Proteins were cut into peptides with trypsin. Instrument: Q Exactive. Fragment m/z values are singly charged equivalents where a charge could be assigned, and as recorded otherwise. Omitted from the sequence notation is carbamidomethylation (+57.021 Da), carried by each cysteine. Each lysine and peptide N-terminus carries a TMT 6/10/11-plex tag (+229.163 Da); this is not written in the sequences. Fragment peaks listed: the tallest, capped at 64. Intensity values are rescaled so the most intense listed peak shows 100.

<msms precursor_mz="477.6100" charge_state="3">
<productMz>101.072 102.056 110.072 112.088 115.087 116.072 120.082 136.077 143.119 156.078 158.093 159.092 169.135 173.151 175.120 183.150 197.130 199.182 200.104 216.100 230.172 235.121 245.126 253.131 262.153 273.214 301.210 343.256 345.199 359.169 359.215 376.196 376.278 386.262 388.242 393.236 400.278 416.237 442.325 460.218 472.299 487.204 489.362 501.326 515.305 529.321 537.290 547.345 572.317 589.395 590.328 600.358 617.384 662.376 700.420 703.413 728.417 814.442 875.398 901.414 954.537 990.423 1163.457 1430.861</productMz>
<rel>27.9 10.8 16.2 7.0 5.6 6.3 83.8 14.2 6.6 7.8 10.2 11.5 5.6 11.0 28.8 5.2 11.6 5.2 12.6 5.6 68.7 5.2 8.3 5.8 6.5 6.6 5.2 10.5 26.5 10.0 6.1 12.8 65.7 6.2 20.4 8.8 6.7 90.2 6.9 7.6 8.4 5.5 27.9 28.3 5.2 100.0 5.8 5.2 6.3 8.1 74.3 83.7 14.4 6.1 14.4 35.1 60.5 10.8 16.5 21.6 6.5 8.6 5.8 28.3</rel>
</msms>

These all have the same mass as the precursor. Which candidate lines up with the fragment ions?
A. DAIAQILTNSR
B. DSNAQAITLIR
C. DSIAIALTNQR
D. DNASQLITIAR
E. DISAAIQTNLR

Result: A, DAIAQILTNSR. Matches among the b and y ions: 10 for A, 2 for B, 2 for C, 2 for D and 2 for E.

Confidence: 0.99
Marked peaks: 101.072: immonium Q, 112.088: immonium R-NH3, 158.093: y(1)-NH3, 175.120: y(1), 200.104: internal AQ, 216.100: internal TN, 230.172: tag ion, 245.126: y(2)-NH3, 262.153: y(2), 345.199: b(1), 359.169: y(3)-NH3, 376.196: y(3), 388.242: a(2), 416.237: b(2), 460.218: y(4)-NH3, 501.326: a(3), 529.321: b(3), 572.317: y(5)-H2O, 590.328: y(5), 600.358: b(4), 700.420: a(5), 703.413: y(6), 728.417: b(5), 814.442: y(7)-NH3